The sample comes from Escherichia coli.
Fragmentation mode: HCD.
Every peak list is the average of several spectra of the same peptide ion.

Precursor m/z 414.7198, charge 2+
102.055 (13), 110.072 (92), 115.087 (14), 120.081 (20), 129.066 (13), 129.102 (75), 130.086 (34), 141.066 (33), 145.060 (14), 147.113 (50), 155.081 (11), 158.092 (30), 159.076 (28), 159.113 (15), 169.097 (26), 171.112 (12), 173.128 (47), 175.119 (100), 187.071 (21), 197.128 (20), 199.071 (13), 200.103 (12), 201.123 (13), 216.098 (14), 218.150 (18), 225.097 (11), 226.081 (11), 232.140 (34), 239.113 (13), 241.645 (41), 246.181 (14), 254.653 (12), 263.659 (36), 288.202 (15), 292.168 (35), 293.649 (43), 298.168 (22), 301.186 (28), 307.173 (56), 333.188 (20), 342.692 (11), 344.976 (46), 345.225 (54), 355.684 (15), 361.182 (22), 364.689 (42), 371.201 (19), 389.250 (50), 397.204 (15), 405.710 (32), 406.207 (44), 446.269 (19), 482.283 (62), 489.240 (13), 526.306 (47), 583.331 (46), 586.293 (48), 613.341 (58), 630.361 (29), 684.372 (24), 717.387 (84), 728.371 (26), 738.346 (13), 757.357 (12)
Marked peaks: imm H (110.072), b2 (145.060), y1-NH3 (158.092), y1 (175.119), y2 (232.140), y4^2+ (241.645), y5^2+ (292.168), y6^2+ (342.692), y3 (345.225), y7^2+ (371.201), parent-H2O^2+ (405.710), parent-NH3^2+ (406.207), y4 (482.283), y5 (583.331), y6 (684.372)
Proposed peptides:
1. SGTTHIGR (confidence 0.99)
Molecular formula: C33H57N13O12
Theoretical neutral mass: 827.4250 Da
Bonds covered: 7 of 7
Protein match: Anaerobic C4-dicarboxylate transporter DcuB (dcuB, P0ABN9)
Location: 407-414